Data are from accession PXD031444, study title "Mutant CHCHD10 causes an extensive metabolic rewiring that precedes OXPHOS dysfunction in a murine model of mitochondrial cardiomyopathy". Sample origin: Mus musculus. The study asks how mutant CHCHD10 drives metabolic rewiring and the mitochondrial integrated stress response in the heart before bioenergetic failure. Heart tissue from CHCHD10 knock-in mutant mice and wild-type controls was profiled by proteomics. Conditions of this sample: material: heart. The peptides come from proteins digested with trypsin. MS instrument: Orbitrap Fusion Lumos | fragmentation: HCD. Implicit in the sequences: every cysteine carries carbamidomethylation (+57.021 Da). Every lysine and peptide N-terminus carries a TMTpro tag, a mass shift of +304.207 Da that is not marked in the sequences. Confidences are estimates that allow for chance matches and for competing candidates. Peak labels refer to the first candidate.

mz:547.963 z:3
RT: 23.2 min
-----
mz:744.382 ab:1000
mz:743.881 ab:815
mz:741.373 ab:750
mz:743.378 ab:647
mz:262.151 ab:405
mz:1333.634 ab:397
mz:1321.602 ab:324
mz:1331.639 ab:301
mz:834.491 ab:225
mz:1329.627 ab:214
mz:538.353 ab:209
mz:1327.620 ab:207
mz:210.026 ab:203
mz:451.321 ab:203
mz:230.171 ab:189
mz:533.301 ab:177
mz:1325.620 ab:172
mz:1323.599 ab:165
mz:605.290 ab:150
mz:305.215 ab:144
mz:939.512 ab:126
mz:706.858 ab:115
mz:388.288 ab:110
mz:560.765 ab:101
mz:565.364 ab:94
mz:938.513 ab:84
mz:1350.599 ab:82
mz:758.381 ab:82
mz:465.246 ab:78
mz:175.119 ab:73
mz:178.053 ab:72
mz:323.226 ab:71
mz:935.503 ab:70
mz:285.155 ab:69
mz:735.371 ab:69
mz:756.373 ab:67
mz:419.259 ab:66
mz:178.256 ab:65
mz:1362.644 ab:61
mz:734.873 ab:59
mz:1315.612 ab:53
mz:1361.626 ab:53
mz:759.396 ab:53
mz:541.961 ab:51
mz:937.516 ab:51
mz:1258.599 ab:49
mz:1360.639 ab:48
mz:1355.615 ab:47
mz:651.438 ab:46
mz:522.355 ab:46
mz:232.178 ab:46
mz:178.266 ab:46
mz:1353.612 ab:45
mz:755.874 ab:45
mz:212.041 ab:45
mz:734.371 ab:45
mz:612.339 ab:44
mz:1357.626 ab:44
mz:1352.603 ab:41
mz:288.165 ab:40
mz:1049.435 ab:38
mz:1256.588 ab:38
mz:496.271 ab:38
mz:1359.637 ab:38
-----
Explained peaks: none
Ranking: unidentified
Neutral mass: 1640.867 Da